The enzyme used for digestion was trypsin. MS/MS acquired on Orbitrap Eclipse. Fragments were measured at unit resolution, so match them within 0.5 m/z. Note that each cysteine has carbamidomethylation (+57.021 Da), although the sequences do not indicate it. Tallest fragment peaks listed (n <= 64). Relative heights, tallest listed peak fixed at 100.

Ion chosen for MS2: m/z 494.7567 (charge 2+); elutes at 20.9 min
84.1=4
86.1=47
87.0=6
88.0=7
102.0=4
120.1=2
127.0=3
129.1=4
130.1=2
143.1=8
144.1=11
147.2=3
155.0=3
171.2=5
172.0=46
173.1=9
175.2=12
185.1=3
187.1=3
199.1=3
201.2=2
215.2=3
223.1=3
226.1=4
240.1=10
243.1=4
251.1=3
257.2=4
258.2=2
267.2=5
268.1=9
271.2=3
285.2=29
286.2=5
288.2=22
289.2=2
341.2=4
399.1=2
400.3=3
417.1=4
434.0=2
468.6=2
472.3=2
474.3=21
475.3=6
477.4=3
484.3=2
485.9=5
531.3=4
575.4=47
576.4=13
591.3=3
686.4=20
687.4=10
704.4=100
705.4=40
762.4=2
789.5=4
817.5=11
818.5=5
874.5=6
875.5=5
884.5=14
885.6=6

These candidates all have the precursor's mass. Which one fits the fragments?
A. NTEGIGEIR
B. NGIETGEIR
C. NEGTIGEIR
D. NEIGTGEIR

Pick B, NGIETGEIR.

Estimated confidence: 0.99
Interpreted peaks: [(704.4, "y6"), (575.4, "y5"), (86.1, "imm L/I"), (172.0, "b2"), (705.4, "y6 13C"), (285.2, "b3"), (288.2, "y2"), (474.3, "y4"), (686.4, "y6-18"), (576.4, "y5 13C"), (175.2, "y1"), (144.1, "a2"), (817.5, "y7"), (268.1, "b3-17"), (475.3, "y4 13C"), (874.5, "y8"), (267.2, "b3-18"), (818.5, "y7 13C"), (257.2, "a3"), (155.0, "b2-17"), (271.2, "y2-17")]